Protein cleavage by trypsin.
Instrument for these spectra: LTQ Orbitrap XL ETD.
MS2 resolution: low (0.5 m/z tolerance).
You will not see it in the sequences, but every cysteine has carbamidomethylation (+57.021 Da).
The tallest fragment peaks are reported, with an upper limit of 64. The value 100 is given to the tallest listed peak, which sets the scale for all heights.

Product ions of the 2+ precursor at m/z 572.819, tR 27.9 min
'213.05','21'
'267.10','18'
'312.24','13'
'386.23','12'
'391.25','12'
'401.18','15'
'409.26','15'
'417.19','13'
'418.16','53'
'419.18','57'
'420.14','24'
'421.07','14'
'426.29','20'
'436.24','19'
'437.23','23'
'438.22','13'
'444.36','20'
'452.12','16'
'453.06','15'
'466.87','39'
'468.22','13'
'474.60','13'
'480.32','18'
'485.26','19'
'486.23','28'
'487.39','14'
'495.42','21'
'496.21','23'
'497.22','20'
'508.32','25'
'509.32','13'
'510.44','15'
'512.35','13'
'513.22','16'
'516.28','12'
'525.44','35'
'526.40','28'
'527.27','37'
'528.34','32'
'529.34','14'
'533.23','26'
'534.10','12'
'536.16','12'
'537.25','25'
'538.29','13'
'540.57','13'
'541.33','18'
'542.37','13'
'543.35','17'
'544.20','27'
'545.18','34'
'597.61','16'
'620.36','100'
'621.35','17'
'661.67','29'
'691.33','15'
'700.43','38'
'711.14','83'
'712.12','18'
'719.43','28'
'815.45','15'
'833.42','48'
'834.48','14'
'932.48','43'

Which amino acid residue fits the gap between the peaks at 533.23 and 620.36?
The spacing comes out at 87.13. That corresponds to serine (S), residue mass 87.03.

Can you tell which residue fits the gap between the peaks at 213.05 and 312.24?
The spacing comes out at 99.19. That corresponds to valine (V), residue mass 99.07.

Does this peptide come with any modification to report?
No, nothing to report.

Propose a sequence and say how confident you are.
VLVNVSSNQGK [firm, 99%]

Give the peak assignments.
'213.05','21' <b(2)>
'267.10','18' <unknown>
'312.24','13' <b(3)>
'386.23','12' <unknown>
'391.25','12' <unknown>
'401.18','15' <unknown>
'409.26','15' <b(4)-17>
'417.19','13' <unknown>
'418.16','53' <unknown>
'419.18','57' <unknown>
'420.14','24' <unknown>
'421.07','14' <unknown>
'426.29','20' <b(4)>
'436.24','19' <unknown>
'437.23','23' <unknown>
'438.22','13' <unknown>
'444.36','20' <unknown>
'452.12','16' <unknown>
'453.06','15' <unknown>
'466.87','39' <y(9)^2>
'468.22','13' <unknown>
'474.60','13' <unknown>
'480.32','18' <unknown>
'485.26','19' <unknown>
'486.23','28' <unknown>
'487.39','14' <unknown>
'495.42','21' <unknown>
'496.21','23' <unknown>
'497.22','20' <unknown>
'508.32','25' <b(5)-17>
'509.32','13' <unknown>
'510.44','15' <unknown>
'512.35','13' <unknown>
'513.22','16' <unknown>
'516.28','12' <y(5)-17>
'525.44','35' <b(5)>
'526.40','28' <unknown>
'527.27','37' <unknown>
'528.34','32' <unknown>
'529.34','14' <unknown>
'533.23','26' <y(5)>
'534.10','12' <unknown>
'536.16','12' <unknown>
'537.25','25' <unknown>
'538.29','13' <unknown>
'540.57','13' <unknown>
'541.33','18' <unknown>
'542.37','13' <unknown>
'543.35','17' <unknown>
'544.20','27' <unknown>
'545.18','34' <unknown>
'597.61','16' <unknown>
'620.36','100' <y(6)>
'621.35','17' <y(6) M+1>
'661.67','29' <unknown>
'691.33','15' <unknown>
'700.43','38' <unknown>
'711.14','83' <unknown>
'712.12','18' <unknown>
'719.43','28' <y(7)>
'815.45','15' <y(8)-18>
'833.42','48' <y(8)>
'834.48','14' <y(8) M+1>
'932.48','43' <y(9)>

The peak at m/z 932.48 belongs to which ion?
Ion y(9) is the peak at m/z 932.48: the last 9 residues (VNVSSNQGK), charge 1+.